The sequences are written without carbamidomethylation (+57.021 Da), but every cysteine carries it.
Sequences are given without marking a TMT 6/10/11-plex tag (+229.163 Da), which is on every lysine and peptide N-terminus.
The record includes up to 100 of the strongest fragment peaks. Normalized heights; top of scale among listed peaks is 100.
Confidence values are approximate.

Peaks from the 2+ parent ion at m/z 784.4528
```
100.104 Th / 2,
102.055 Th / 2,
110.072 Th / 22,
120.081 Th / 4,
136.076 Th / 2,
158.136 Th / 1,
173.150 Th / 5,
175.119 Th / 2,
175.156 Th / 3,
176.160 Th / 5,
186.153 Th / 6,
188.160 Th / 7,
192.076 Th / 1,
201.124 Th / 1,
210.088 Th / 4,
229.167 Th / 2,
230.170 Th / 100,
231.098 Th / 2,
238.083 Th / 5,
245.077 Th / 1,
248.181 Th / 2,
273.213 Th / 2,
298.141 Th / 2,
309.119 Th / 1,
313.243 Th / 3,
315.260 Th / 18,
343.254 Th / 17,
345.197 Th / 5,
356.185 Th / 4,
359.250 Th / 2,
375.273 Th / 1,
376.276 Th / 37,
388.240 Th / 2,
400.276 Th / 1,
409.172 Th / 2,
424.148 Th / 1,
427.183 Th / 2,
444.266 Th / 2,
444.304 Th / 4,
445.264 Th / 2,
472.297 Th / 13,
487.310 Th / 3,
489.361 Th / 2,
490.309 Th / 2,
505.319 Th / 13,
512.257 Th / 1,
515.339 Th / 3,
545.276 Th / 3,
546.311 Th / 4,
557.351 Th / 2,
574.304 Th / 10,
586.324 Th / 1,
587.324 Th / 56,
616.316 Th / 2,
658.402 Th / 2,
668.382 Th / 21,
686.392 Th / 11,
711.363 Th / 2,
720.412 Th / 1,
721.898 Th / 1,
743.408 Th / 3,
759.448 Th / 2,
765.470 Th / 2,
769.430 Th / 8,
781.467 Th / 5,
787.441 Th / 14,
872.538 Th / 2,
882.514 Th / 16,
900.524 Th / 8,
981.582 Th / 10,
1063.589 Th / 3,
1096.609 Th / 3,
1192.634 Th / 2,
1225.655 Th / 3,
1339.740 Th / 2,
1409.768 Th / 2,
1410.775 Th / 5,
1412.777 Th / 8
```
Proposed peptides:
- IEDVTIYEK, near certain
Chemical formula: C66[13C]8H120N12[15N]2O22 | Monoisotopic mass: 1566.8911 Da | Bond coverage: 8 of 8 | Specificity: one end was not made by the enzyme | Order not shown by the fragments: none
Peak assignments: Imm-E at 102.055, Imm-Y at 136.076, int VT at 201.124, cleaved tag at 230.170, int ED at 245.077, a1+ at 315.260, b1+ at 343.254, y1-NH3+ at 359.250, y1+ at 376.276, a2+ at 444.304, b2+ at 472.297, y2-H2O+ at 487.310, y2+ at 505.319, b3+ at 587.324, a4+ at 658.402, y3+ at 668.382, b4+ at 686.392, a5+ at 759.448, b5-H2O+ at 769.430, y4+ at 781.467, b5+ at 787.441, y5+ at 882.514, b6+ at 900.524, y6+ at 981.582, b7+ at 1063.589, y7+ at 1096.609, b8+ at 1192.634, y8+ at 1225.655

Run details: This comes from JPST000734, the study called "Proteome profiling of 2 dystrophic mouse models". This sample is of Mus musculus origin. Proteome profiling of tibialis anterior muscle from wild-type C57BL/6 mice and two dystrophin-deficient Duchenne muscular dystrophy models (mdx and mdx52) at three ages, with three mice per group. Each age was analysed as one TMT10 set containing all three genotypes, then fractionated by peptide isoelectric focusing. Sample details: strain: C57BL/6 background; material: tibialis anterior muscle; health: mixed: healthy and Duchenne muscular dystrophy models; time: 16 weeks of age; multiplexed genotypes: wild type, mdx, mdx52 (3 mice each); fraction: IEF fraction 25. Digestion of the proteins employed trypsin. Fragment spectra were generated by HCD and measured on Q Exactive.